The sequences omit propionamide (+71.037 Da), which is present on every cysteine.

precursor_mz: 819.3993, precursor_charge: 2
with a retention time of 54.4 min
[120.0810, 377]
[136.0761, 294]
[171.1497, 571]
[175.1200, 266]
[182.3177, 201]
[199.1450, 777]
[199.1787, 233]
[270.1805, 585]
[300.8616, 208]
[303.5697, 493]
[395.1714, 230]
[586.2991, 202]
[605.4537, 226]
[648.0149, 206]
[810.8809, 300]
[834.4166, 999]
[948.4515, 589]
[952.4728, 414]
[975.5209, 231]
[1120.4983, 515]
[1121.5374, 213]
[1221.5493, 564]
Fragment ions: F immonium at 120.0810, a2 at 171.1497, y1 at 175.1200, b2 at 199.1450, b3 at 270.1805, y3 at 395.1714, precursor-NH3++ at 810.8809, y8 at 834.4166, y9 at 948.4515, y11 at 1120.4983, y12 at 1221.5493
Peptide call: VVAFTGDNPASLAGM[+31.9898]R 85%
Modifications: dioxidation on M15 | Chemical formula: C69H112N20O24S | Theoretical neutral mass: 1636.7879 Da | Mass error: -2.4 ppm | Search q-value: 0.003 | Protein match: Xylulose kinase (XYLB, Q3SYZ6) | Observed mass: 1636.784 Da | Stretches of unproven order: G6-D7, P9-A13, G14-M15

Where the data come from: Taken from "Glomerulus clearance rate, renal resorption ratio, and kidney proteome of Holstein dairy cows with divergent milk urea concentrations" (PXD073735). The sample was obtained from Bos taurus. Experimental condition: strain: German Holstein; material: kidney cortex and medulla; medium: total mixed ration, 15% crude protein. The peptides result from digestion with trypsin. Measured on Q Exactive HF.